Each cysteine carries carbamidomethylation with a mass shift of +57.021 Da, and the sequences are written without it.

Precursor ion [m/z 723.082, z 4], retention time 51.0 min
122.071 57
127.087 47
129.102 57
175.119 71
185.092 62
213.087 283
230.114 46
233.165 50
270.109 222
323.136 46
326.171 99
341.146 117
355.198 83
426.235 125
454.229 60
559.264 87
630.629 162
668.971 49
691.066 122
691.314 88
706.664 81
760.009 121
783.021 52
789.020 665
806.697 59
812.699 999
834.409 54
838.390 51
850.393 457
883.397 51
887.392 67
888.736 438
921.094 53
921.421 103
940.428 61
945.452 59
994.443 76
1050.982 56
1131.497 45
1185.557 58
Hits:
- AGPDLASCLDVDECRERGPALCGSQR (prob. 90%)
Modified residues: only the fixed ones; Formula: C114H189N39O43S3; Monoisotopic mass: 2888.2964 Da; Share of listed intensity explained: 87%; Bonds covered: 12 of 25; Source protein: Latent-transforming growth factor beta-binding protein 4 (LTBP4, Q8N2S1); Protein's organism: Homo sapiens
Ions assigned: 175.12 = y1, 185.09 = internal PD-CO, 213.09 = internal PD, 270.11 = internal GPD, 323.14 = b4-H2O, 326.17 = internal PDL, 341.15 = b4, 426.24 = a5, 454.23 = b5, 559.26 = y14+++, 630.63 = y16+++, 668.97 = y17+++, 691.07 = y24++++, 691.31 = y24++++ isotope, 706.66 = y18+++, 760.01 = y19+++, 789.02 = y20+++, 812.70 = y21+++, 838.39 = y14++, 850.39 = y22+++, 887.39 = y15-NH3++, 888.74 = y23+++, 921.09 = y24+++, 921.42 = y24+++ isotope, 945.45 = y9, 994.44 = y17-NH3++, 1050.98 = y18-NH3++

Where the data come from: Source organism: Homo sapiens. The sample: clinical group: histologically normal; time: fetal; material: gut; extract: basic reversed-phase peptide fractionation; method: basic reversed-phase fractionation, LTQ Orbitrap Elite; fraction: 02. Proteins were proteolysed with trypsin. Peptides were fragmented with HCD.